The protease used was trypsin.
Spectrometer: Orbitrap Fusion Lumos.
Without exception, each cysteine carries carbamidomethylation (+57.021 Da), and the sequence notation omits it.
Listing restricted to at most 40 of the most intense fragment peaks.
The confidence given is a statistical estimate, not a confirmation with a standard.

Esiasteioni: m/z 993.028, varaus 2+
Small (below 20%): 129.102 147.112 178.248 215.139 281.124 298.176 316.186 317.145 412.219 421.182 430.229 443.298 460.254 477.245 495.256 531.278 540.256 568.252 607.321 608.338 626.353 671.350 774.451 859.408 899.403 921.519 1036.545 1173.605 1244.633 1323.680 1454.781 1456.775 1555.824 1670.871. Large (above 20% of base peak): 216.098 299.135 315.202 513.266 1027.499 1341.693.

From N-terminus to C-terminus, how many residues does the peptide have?
Peptide length = 18 residues.

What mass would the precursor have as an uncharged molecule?
1984.041 Da, i.e. (m/z − 1.00728) × 2.

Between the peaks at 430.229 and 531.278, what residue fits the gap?
The gap is 101.049, which matches threonine (T), residue mass 101.048.

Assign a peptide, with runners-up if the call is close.
- NTTITIPAHDFPSFKPAK [almost certain, 99%]

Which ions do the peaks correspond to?
147.112	y1
315.202	y3
443.298	y4
774.451	y7
921.519	y8
1036.545	y9
1173.605	y10
1244.633	y11
1341.693	y12
671.350	y12^2+
1454.781	y13
1555.824	y14
216.098	b2
317.145	b3
430.229	b4
531.278	b5
129.102	y1-H2O
298.176	y3-NH3
1323.680	y12-H2O
299.135	b3-H2O
412.219	b4-H2O
513.266	b5-H2O
626.353	b6-H2O
215.139	int. TI
316.186	int. TTI
421.182	int. PAHD
460.254	int. PSFK
568.252	int. PAHDF

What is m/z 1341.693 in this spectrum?
The peak at m/z 1341.693 comes from y12, that is, the last 12 residues (PAHDFPSFKPAK), charge 1+.

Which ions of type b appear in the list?
b2, b3, b4 and b5.

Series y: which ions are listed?
y1, y3, y4, y7, y8, y9, y10, y11, y12, y13 and y14.

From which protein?
DNA-binding protein HU (CTI16_05185, A0A0H5B720), residues 67 to 84 (shared; other genes: 1).